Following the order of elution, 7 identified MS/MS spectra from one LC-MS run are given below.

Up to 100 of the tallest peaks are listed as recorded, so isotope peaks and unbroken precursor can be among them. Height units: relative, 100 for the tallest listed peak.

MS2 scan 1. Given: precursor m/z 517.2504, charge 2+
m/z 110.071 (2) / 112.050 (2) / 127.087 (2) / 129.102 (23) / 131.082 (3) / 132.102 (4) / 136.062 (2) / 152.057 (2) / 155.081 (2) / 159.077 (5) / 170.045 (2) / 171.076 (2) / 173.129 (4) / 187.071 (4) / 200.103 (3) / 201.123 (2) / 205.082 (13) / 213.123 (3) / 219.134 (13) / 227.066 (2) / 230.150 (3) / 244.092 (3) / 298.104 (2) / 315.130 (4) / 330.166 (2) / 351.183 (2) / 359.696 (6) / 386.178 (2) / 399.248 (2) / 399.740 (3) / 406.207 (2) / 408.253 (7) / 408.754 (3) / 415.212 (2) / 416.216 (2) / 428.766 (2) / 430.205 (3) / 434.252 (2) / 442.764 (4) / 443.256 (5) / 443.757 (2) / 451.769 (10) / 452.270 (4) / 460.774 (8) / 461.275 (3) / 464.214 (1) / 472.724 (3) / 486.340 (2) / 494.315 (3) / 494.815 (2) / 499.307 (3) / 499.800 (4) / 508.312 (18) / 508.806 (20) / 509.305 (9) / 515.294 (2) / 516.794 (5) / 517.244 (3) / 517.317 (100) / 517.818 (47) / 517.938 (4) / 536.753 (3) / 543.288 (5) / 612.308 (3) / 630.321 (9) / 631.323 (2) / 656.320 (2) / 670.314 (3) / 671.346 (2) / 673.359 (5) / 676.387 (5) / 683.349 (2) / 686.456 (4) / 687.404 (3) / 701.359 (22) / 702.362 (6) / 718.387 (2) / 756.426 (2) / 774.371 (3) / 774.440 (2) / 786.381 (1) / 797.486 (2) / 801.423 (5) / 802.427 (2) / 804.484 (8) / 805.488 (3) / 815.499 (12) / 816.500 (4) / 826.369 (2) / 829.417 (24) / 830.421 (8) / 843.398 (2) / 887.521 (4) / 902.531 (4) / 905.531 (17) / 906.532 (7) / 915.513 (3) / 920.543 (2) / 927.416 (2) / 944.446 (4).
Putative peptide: TGDRISAQDA
Confidence: 99%
Elemental formula: C40H68N14O18; Cleavages seen: 7 of 9; Precursor neutral mass: 1032.486 Da
Identified fragments:
131.082  a2
159.077  b2
187.071  y2-H2O
205.082  y2
315.130  y3-H2O
351.183  b7++
406.207  b8-H2O++
415.212  b8++
430.205  b4
464.214  b9-NH3++
472.724  b9++
515.294  a5
543.288  b5
612.308  b6-H2O
630.321  b6
631.323  b6 iso1
673.359  a7
683.349  b7-H2O
701.359  b7
702.362  b7 iso1
801.423  a8
802.427  a8 iso1
829.417  b8
830.421  b8 iso1
927.416  b9-NH3
944.446  b9
Likely co-fragmented peptide: KTKKSLESI, 2+, precursor 517.32. Ions: y1 132.102, y2 219.134, b2 230.150, b4 486.340, y6 676.387, b6 686.456, y7 804.484, b7 815.499, b8 902.531, y8 905.531

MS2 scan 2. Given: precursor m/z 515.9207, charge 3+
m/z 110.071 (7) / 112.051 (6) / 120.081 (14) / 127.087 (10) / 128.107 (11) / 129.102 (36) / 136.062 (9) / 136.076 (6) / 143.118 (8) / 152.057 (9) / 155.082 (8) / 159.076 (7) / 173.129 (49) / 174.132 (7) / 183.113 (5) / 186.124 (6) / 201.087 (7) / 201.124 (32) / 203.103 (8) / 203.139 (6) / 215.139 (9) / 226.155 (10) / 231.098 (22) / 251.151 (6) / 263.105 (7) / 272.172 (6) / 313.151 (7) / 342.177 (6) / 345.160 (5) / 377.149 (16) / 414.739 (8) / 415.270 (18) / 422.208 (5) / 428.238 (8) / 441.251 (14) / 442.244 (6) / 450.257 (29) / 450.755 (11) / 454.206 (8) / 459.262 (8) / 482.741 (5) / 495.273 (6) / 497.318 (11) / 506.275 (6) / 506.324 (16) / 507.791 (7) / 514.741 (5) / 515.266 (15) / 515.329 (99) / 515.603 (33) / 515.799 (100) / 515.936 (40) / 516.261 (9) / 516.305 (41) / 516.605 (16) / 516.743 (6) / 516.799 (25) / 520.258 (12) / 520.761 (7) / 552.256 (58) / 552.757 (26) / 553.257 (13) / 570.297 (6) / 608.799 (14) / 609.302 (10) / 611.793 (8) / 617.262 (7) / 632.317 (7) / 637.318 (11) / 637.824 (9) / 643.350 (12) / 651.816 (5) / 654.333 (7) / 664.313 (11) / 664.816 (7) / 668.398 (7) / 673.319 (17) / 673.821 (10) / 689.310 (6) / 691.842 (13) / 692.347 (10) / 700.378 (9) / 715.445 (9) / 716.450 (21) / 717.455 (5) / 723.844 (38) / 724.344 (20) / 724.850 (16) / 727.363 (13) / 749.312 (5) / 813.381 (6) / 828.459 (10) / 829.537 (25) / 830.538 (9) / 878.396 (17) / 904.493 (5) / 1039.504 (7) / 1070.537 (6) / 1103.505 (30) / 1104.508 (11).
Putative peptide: VTEIPKEEKDPGM[+15.9949]G
Confidence: 99%
Elemental formula: C65H108N16O25S; Cleavages seen: 7 of 13; Precursor neutral mass: 1544.740 Da
Identified fragments:
159.076  y2-CH4SO
173.129  a2
174.132  a2 iso1
183.113  b2-H2O
201.124  b2
313.151  y4-CH4SO
377.149  y4
520.258  y10-CH4SO++
520.761  y10-CH4SO++ iso1
552.256  y10++
552.757  y10++ iso1
553.257  y10++ iso2
608.799  y11++
609.302  y11++ iso1
664.313  y12-H2O++
664.816  y12-H2O++ iso1
668.398  b6
673.319  y12++
673.821  y12++ iso1
691.842  y13-CH4SO++
692.347  y13-CH4SO++ iso1
723.844  y13++
724.344  y13++ iso1
724.850  y13++ iso2
727.363  internal PKEEKD
749.312  y7
1039.504  y10-CH4SO
1103.505  y10
1104.508  y10 iso1

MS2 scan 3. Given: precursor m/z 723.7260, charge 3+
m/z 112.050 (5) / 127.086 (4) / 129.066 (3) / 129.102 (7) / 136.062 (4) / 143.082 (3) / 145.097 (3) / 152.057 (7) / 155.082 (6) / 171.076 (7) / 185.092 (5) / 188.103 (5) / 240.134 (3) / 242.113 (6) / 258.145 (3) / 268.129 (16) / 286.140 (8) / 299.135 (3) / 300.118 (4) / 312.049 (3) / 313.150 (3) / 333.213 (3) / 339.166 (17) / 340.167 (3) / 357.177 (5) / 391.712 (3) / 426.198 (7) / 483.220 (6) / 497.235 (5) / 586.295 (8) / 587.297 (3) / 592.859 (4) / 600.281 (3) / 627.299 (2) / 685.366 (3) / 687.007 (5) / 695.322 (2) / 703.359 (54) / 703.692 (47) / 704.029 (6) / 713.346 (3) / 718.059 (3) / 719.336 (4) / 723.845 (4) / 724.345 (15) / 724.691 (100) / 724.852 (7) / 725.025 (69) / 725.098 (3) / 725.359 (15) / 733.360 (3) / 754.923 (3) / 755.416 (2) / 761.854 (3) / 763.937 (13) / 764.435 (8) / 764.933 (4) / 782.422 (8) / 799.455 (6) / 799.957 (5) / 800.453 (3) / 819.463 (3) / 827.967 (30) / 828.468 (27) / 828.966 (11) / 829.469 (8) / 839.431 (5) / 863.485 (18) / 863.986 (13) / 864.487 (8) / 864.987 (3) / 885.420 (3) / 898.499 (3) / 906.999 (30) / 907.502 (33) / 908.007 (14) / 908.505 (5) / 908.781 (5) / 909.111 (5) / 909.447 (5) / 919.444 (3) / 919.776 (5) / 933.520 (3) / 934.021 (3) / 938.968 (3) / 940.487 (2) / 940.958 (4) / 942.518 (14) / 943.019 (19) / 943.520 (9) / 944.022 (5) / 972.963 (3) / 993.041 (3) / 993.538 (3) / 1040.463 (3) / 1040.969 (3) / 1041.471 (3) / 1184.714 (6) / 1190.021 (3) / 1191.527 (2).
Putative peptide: [+42.0106]-AATASAGAGGIDGKPRTSPKSVK
Confidence: 99%
Elemental formula: C91H157N29O32; Cleavages seen: 9 of 22; Precursor neutral mass: 2168.156 Da
Identified fragments:
129.066  internal AG
129.102  y1-H2O
185.092  b2
258.145  a3
268.129  b3-H2O
286.140  b3
333.213  y3
339.166  b4-H2O
340.167  b4-H2O iso1
357.177  b4
426.198  b5-H2O
497.235  b6-H2O
592.859  y11++
703.359  b16-H2O++
763.937  y15++
764.435  y15++ iso1
764.933  y15++ iso2
799.455  y16++
799.957  y16++ iso1
800.453  y16++ iso2
827.967  y17++
828.468  y17++ iso1
828.966  y17++ iso2
829.469  y17++ iso3
863.485  y18++
863.986  y18++ iso1
864.487  y18++ iso2
864.987  y18++ iso3
906.999  y19++
907.502  y19++ iso1
908.007  y19++ iso2
908.505  y19++ iso3
933.520  y20-H2O++
934.021  y20-H2O++ iso1
942.518  y20++
943.019  y20++ iso1
943.520  y20++ iso2
944.022  y20++ iso3
993.041  y21++
993.538  y21++ iso1
1184.714  y11

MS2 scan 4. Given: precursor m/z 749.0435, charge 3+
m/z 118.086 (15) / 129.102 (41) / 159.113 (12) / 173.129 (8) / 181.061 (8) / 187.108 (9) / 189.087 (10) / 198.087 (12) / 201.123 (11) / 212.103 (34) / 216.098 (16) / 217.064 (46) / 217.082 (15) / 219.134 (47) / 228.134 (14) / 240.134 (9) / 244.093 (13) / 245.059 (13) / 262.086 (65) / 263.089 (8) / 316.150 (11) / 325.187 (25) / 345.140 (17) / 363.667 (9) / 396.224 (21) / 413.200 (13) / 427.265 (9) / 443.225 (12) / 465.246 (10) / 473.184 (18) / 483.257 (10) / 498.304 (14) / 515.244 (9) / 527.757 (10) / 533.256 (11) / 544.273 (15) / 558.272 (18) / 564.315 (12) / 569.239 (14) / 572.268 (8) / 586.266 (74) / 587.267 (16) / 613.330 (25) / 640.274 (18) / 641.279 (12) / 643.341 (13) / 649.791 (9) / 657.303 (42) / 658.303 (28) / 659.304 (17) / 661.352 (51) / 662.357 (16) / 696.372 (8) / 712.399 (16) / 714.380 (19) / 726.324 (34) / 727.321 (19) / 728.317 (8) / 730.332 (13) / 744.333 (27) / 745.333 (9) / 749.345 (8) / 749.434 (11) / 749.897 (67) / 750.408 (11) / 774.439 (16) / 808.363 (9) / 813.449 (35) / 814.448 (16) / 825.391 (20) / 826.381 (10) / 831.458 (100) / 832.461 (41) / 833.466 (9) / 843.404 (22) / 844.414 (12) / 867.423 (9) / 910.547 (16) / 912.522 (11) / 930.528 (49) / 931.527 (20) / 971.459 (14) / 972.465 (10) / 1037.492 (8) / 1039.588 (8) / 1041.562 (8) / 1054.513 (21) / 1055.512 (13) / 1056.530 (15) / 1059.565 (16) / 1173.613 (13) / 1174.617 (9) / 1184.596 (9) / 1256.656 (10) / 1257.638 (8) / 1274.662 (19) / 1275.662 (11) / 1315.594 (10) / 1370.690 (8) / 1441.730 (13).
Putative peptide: M[+15.9949]NPNIASVQTNEVGLKQADTV
Confidence: 99%
Elemental formula: C93H157N27O35S; Cleavages seen: 16 of 20; Precursor neutral mass: 2244.109 Da
Identified fragments:
118.086  y1
159.113  internal SV-CO
187.108  internal SV
189.087  internal DT-CO
198.087  b2-CH4SO
201.123  y2-H2O
212.103  internal NP
216.098  internal TN
217.082  internal DT
219.134  y2
228.134  internal NI
244.093  internal NE
245.059  b2-NH3
262.086  b2
263.089  b2 iso1
316.150  y3-H2O
325.187  internal PNI
345.140  internal TNE
396.224  internal PNIA
427.265  internal GLKQ
443.225  internal VQTN
473.184  b4
483.257  internal PNIAS
515.244  y5-H2O
533.256  y5
558.272  a5
569.239  b5-NH3
586.266  b5
587.267  b5 iso1
640.274  b6-NH3
641.279  b6-NH3 iso1
643.341  y6-H2O
657.303  b6
658.303  b6 iso1
659.304  b6 iso2
661.352  y6
662.357  y6 iso1
726.324  b7-H2O
727.321  b7-H2O iso1
744.333  b7
745.333  b7 iso1
774.439  y7
813.449  y8-H2O
814.448  y8-H2O iso1
825.391  b8-H2O
826.381  b8-NH3
831.458  y8
832.461  y8 iso1
833.466  y8 iso2
843.404  b8
844.414  b8 iso1
912.522  y9-H2O
930.528  y9
931.527  y9 iso1
971.459  b9
972.465  b9 iso1
1041.562  y10-H2O
1059.565  y10
1173.613  y11
1174.617  y11 iso1
1256.656  y12-H2O
1257.638  y12-NH3
1274.662  y12
1275.662  y12 iso1
1315.594  b12

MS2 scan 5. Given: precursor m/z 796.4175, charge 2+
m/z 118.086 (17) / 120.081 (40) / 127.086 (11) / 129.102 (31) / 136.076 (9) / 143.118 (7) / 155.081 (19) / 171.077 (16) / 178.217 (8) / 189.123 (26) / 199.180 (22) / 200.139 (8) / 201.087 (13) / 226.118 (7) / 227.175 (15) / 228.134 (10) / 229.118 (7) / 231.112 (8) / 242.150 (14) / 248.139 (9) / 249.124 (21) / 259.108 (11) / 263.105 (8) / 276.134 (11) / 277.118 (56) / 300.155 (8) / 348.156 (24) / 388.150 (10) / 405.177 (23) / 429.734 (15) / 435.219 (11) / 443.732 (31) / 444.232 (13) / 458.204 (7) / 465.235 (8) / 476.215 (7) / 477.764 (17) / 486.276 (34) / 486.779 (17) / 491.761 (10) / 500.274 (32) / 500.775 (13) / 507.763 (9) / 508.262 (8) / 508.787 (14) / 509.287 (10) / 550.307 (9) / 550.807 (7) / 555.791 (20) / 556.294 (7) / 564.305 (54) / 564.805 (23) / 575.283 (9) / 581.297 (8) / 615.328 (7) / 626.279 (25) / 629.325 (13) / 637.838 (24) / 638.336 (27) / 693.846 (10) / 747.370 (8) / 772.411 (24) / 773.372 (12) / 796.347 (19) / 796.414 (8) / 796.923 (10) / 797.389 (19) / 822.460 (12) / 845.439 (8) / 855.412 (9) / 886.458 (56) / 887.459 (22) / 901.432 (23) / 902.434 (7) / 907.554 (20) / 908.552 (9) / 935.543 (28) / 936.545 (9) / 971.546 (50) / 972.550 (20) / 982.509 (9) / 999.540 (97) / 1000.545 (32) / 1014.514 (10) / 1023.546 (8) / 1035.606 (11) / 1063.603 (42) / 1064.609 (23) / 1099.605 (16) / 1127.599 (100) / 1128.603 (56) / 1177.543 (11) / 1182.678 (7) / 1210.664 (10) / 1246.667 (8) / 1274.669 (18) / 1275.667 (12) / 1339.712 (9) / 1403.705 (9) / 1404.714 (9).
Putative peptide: ILNRM[+15.9949]QNIQFEAV
Confidence: 99%
Elemental formula: C69H114N20O21S; Cleavages seen: 8 of 12; Precursor neutral mass: 1590.820 Da
Identified fragments:
118.086  y1
120.081  immonium F
189.123  y2
199.180  a2
200.139  internal LN-CO
201.087  internal EA
227.175  b2
228.134  internal LN
242.150  internal IQ
248.139  internal QF-CO
249.124  internal FE-CO
259.108  internal FE-H2O
276.134  internal QF
277.118  internal FE
300.155  y3-H2O
348.156  internal FEA
405.177  internal QFE
435.219  b7-NH3++
443.732  b7++
444.232  b7++ iso1
465.235  y4
476.215  internal QFEA
491.761  b8-NH3++
500.274  b8++
500.775  b8++ iso1
555.791  b9-NH3++
556.294  b9-NH3++ iso1
564.305  b9++
564.805  b9++ iso1
575.283  y5-H2O
629.325  b10-NH3++
637.838  b10++
638.336  b10++ iso1
693.846  b11-NH3++
772.411  b6
796.414  p++
796.923  p++ iso1
822.460  b7-CH4SO
886.458  b7
887.459  b7 iso1
935.543  b8-CH4SO
936.545  b8-CH4SO iso1
971.546  a8
972.550  a8 iso1
982.509  b8-NH3
999.540  b8
1000.545  b8 iso1
1063.603  b9-CH4SO
1064.609  b9-CH4SO iso1
1099.605  a9
1127.599  b9
1128.603  b9 iso1
1210.664  b10-CH4SO
1246.667  a10
1274.669  b10
1275.667  b10 iso1
1339.712  b11-CH4SO
1403.705  b11
1404.714  b11 iso1

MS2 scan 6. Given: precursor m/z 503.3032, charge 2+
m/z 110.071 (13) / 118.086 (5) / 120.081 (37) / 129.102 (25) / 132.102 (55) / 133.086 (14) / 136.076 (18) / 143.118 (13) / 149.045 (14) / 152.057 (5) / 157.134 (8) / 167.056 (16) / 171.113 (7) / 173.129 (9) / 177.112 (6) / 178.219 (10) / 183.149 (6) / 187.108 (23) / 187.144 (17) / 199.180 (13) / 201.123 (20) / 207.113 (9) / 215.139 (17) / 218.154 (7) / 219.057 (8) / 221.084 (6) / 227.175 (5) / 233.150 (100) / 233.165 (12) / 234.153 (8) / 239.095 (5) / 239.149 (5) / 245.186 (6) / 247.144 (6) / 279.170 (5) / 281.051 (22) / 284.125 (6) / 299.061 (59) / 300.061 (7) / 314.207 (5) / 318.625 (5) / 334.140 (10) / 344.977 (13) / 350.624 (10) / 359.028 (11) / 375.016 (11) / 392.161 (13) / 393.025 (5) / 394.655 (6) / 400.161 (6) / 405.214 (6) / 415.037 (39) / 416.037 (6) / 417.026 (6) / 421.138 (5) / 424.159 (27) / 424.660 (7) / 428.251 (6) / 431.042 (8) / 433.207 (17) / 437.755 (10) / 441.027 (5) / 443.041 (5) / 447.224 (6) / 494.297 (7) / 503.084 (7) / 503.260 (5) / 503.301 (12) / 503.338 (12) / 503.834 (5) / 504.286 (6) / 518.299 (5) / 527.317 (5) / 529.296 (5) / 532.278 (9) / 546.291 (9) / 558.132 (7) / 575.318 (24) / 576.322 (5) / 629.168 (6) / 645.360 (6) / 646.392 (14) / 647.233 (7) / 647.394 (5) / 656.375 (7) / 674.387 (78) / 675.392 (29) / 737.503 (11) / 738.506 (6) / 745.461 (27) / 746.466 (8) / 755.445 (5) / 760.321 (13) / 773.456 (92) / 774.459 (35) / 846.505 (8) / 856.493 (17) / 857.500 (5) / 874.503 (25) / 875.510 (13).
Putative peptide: KLGEFVVTL
Confidence: 99%
Elemental formula: C48H80N10O13; Cleavages seen: 5 of 8; Precursor neutral mass: 1004.592 Da
Identified fragments:
120.081  immonium F
132.102  y1
215.139  y2-H2O
233.150  y2
234.153  y2 iso1
314.207  y3-H2O
334.140  internal GEF
428.251  b4
433.207  internal GEFV
437.755  b8++
447.224  internal LGEF
494.297  p-H2O++
503.301  p++
575.318  b5
576.322  b5 iso1
646.392  a6
647.394  a6 iso1
656.375  b6-H2O
674.387  b6
675.392  b6 iso1
745.461  a7
746.466  a7 iso1
755.445  b7-H2O
773.456  b7
774.459  b7 iso1
846.505  a8
856.493  b8-H2O
857.500  b8-H2O iso1
874.503  b8
875.510  b8 iso1

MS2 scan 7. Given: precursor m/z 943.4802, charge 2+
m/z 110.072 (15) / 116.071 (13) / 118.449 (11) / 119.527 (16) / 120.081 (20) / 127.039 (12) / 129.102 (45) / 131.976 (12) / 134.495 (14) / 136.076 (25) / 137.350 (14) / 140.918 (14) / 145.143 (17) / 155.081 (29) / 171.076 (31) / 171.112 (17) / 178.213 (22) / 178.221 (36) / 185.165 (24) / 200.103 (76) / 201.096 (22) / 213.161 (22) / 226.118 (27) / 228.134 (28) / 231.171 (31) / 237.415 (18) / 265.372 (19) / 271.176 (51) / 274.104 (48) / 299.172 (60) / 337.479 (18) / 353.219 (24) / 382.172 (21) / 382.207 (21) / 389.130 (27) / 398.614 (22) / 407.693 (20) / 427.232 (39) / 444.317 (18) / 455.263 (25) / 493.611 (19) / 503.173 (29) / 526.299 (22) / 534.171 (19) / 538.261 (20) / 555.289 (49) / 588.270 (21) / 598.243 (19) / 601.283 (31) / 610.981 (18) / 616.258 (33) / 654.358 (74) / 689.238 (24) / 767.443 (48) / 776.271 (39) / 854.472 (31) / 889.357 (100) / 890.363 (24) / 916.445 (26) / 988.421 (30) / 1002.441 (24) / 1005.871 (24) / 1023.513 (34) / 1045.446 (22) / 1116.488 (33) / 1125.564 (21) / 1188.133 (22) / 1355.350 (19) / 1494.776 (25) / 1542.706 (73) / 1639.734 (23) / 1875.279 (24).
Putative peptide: GAAVQAGVLSGDQDTGDLVL
Confidence: 90%
Elemental formula: C79H132N22O31; Cleavages seen: 9 of 19; Precursor neutral mass: 1884.946 Da
Identified fragments:
200.103  b3
213.161  y2-H2O
228.134  internal AGV
231.171  y2
271.176  a4
274.104  internal DTG
299.172  b4
389.130  internal DTGD
427.232  b5
538.261  b7-NH3
555.289  b7
654.358  b8
767.443  b9
854.472  b10
1542.706  b17

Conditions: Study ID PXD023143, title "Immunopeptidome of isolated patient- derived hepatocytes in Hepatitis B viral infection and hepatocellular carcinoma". The sample comes from Homo sapiens. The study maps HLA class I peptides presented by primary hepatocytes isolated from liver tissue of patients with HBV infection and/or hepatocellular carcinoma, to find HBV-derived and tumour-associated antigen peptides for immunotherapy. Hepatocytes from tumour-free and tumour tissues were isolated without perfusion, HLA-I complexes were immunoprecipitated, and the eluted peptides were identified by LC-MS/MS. Recorded for this sample: extract: HLA-I bound peptides (immunoprecipitation). These are peptides measured without any protease digest. Mass spectrometer Orbitrap Fusion Lumos, fragmentation HCD.